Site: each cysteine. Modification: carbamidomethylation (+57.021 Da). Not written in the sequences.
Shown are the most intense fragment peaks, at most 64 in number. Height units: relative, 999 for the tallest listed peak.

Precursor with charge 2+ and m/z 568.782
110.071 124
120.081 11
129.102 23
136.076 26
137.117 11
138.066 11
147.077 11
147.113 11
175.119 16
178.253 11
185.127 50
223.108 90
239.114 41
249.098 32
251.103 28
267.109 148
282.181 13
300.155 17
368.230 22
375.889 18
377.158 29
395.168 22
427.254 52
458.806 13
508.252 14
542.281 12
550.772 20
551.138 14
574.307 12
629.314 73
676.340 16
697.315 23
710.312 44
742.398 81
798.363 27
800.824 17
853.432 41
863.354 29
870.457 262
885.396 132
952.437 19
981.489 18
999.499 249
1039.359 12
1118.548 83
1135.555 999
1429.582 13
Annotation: 870.457 is y7, 999.499 is y8, 267.109 is b2, 110.071 is immonium H, 742.398 is y6, 629.314 is y5, 427.254 is y3, 185.127 is y1, 710.312 is b6, 239.114 is a2, 853.432 is y7-NH3, 249.098 is b2-H2O, 377.158 is b3-H2O, 395.168 is b3, 952.437 is b8, 981.489 is y8-H2O, 508.252 is b4, 542.281 is y4
Putative peptide: HEQISDLER[Label:13C(6)15N(4)], probability 0.99
Chemical formula: C40[13C]6H75N11[15N]4O18
Calculated mass: 1135.5497 Da
Bonds covered: 7 of 8
Protein match: Tripeptidyl-peptidase 2 (TPP2, P29144)
Protein's organism: Homo sapiens
Precursor neutral mass: 1135.549 Da

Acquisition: Organism of origin: Homo sapiens. Proteins were cut into peptides with trypsin. Tandem mass spectra were obtained on Orbitrap Fusion Lumos. Fragment peaks have been charge-reduced to 1+ wherever their charge could be determined.